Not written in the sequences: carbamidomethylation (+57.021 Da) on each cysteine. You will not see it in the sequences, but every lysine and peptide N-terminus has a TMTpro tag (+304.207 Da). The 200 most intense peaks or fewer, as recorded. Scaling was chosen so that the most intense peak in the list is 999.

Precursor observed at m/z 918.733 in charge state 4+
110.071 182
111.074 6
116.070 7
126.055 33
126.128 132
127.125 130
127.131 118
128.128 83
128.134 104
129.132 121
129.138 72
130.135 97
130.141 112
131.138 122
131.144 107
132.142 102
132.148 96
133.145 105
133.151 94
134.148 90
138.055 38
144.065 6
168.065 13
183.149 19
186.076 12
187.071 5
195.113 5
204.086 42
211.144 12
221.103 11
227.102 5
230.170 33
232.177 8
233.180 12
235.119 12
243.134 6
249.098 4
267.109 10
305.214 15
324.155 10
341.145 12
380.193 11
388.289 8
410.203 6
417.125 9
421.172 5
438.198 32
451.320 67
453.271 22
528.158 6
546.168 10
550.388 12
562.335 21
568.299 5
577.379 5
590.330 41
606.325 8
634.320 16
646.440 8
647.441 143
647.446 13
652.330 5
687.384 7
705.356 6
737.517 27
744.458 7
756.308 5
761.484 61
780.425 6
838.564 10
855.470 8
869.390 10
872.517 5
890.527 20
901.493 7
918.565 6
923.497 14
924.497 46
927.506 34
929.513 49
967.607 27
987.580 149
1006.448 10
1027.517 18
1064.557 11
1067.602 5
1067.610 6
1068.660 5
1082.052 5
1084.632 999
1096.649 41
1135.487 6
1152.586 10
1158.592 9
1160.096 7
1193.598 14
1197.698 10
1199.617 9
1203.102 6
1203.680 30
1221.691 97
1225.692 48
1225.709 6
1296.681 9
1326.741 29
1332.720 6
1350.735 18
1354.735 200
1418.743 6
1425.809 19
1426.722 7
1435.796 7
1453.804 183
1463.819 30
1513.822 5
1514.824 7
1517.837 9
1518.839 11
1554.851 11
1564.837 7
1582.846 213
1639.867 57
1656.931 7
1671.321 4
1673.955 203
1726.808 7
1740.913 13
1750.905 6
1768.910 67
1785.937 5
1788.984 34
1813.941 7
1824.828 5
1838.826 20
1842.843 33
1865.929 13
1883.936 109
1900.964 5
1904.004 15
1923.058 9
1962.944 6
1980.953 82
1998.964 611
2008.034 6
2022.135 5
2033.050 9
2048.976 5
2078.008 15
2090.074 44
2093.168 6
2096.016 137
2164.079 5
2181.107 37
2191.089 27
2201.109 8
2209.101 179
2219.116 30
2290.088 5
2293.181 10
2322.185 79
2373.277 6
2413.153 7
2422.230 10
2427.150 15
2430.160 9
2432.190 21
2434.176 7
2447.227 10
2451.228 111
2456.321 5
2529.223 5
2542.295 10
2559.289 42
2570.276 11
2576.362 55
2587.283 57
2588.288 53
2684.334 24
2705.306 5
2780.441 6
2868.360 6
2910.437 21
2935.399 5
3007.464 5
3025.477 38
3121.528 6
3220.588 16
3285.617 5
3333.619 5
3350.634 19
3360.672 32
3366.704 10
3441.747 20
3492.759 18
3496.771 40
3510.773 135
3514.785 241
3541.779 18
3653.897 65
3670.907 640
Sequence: KTEEEEVEGEDDPILEHPPENPVK
ID confidence: 0.99
Elemental formula: C142[13C]21H258N32[15N]6O56; Calculated mass: 3670.9036 Da; Bond coverage: 23 of 23; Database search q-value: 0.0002; Protein match: Protein IMPACT (Impact, Q5GFD9); Protein positions: 129-152; Order not shown by the fragments: none
Peaks accounted for: {"110.07": "imm(H)", "111.07": "imm(H) isotope", "126.13": "reporter ion", "127.13": "reporter ion", "127.13": "reporter ion", "128.13": "reporter ion", "128.13": "reporter ion", "129.13": "reporter ion", "129.14": "reporter ion", "130.14": "reporter ion", "130.14": "reporter ion", "131.14": "reporter ion", "131.14": "reporter ion", "132.14": "reporter ion", "132.15": "reporter ion", "133.15": "reporter ion", "133.15": "reporter ion", "134.15": "reporter ion", "183.15": "PI-CO internal", "187.07": "EG internal", "195.11": "PP internal", "211.14": "PI internal", "227.10": "PE internal", "235.12": "HP internal", "243.13": "LE internal", "249.10": "EH-H2O internal", "267.11": "EH internal", "305.21": "cleaved tag", "324.16": "PPE internal", "341.15": "PEN internal", "380.19": "LEH internal", "417.13": "GEDD internal", "438.20": "PPEN internal", "451.32": "y1", "453.27": "PILE internal", "550.39": "y2", "590.33": "PILEH internal", "634.32": "PPENPV internal", "647.44": "y3", "687.38": "PILEHP internal", "737.52": "b1", "744.46": "y4-NH3", "761.48": "y4", "838.56": "b2", "872.52": "y5-H2O", "890.53": "y5", "967.61": "b3", "987.58": "y6", "1067.60": "y7-NH3", "1068.66": "a4", "1084.63": "y7", "1096.65": "b4", "1152.59": "b15-H2O++", "1197.70": "a5", "1203.68": "y8-H2O", "1221.69": "y8", "1225.69": "b5", "1326.74": "a6", "1332.72": "y9-H2O", "1350.74": "y9", "1354.74": "b6", "1425.81": "a7", "1435.80": "b7-H2O", "1453.80": "b7", "1463.82": "y10", "1554.85": "a8", "1564.84": "b8-H2O", "1582.85": "b8", "1639.87": "b9", "1656.93": "y12-NH3", "1673.96": "y12", "1740.91": "a10", "1750.91": "b10-H2O", "1768.91": "b10", "1788.98": "y13", "1865.93": "b11-H2O", "1883.94": "b11", "1904.00": "y14", "1980.95": "b12-H2O", "1998.96": "b12", "2033.05": "y15", "2078.01": "b13-H2O", "2090.07": "y16", "2096.02": "b13", "2181.11": "a14", "2191.09": "b14-H2O", "2201.11": "y17-H2O", "2209.10": "b14", "2219.12": "y17", "2322.19": "b15", "2447.23": "y19", "2451.23": "b16", "2570.28": "b17-H2O", "2705.31": "y21", "2935.40": "y23", "3007.46": "b21-H2O", "3025.48": "b21"}

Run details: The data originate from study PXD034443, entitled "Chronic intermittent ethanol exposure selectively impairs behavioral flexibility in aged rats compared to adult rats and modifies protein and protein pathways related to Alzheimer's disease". Species: Rattus norvegicus. Conditions of this sample: material: hippocampus; time: young adult (8 weeks old at start); tmt mix: ethanol gavage and water gavage rats; fraction: 11. Digested with trypsin. Measurements were performed with Q Exactive HF as the instrument.